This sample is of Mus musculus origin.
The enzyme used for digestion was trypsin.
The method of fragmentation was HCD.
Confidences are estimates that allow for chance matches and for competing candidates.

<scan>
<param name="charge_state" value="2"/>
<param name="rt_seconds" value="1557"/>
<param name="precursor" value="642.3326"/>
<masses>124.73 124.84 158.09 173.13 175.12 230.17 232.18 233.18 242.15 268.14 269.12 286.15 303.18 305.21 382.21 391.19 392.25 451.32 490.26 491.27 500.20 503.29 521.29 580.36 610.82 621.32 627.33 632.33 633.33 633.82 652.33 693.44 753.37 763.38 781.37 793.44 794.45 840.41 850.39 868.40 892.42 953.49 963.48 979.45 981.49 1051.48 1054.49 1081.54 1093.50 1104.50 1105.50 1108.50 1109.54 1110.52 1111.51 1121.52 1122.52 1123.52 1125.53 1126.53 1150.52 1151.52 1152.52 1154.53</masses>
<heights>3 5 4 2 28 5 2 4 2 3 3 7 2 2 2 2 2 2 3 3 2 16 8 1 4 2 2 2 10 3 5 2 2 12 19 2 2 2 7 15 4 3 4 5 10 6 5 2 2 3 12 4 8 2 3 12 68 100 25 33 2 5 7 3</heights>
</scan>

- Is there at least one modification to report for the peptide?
  Yes, the peptide has a TMTpro tag on the N-terminus.

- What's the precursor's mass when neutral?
  Neutral mass = 2 × (m/z − 1.00728) = 1282.651 Da.

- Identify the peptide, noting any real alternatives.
  [TMTpro]-SEMESLQR
Match probability: 99%

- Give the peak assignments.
  - y1-NH3, 158.09
- y1, 175.12
- y2-NH3, 286.15
- y2, 303.18
- whole tag, 305.21
- b1, 392.25
- y4, 503.29
- b2, 521.29
- y5, 632.33
- p-H2O++, 633.33
- p-NH3++, 633.82
- b3, 652.33
- a4, 753.37
- y6, 763.38
- b4, 781.37
- a5, 840.41
- b5-H2O, 850.39
- b5, 868.40
- y7, 892.42
- a6, 953.49
- b6-H2O, 963.48
- b6, 981.49
- a7, 1081.54
- b7, 1109.54

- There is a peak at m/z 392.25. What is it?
  That peak, m/z 392.25, is b1: the first residue (S), charge 1+.

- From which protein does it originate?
  Rho GTPase-activating protein 35 (Arhgap35, Q91YM2), residues 1290 to 1297.